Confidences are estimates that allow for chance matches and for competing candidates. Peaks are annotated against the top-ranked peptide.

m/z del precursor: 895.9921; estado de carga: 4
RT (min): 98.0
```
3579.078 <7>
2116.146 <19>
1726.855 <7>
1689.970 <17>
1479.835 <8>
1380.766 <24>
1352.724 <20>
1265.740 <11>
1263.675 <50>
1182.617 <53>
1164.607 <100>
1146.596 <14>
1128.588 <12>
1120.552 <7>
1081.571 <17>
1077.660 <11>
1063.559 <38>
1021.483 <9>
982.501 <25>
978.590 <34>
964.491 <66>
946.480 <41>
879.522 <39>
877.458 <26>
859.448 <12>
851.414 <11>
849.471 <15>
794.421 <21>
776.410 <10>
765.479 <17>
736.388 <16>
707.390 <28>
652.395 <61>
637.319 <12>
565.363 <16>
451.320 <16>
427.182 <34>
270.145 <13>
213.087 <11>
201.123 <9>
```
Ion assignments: [(451.320, "y1"), (565.363, "y2"), (652.395, "y3"), (765.479, "y4"), (879.522, "y5"), (978.590, "y6"), (1077.660, "y7"), (1265.740, "y9"), (1380.766, "y10"), (1479.835, "y11"), (1689.970, "y13"), (2116.146, "y17"), (707.390, "b4"), (794.421, "b5"), (982.501, "b7"), (1081.571, "b8"), (1182.617, "b9"), (1352.724, "b11"), (776.410, "b5-H2O"), (877.458, "b6-H2O"), (964.491, "b7-H2O"), (1063.559, "b8-H2O"), (1164.607, "b9-H2O"), (1263.675, "b10-H2O"), (201.123, "VT internal"), (213.087, "PD internal"), (427.182, "PDVD internal"), (637.319, "PDVDPL internal")]
Top hit: [+304.2071]-ATTESTSVTVAIPDVDPLVDSTVVNISNK[+304.2071] - 99%
Molecular formula: C143[13C]14H264N34[15N]4O55
Mass error: +0.4 ppm
Share of listed intensity explained: 83%
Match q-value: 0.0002
Measured neutral mass: 3579.939 Da
Order not shown by the fragments: A1-E4, T6-S7, V10-A11, P13-D16, P17-L18, S21-T22

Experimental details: The sample was taken from Rattus norvegicus. Sample details: material: hippocampus; time: aged (70 weeks old at start); tmt mix: ethanol gavage and water gavage rats; fraction: 23. Proteins were subjected to digestion with trypsin. Mass spectrometer used: Q Exactive HF.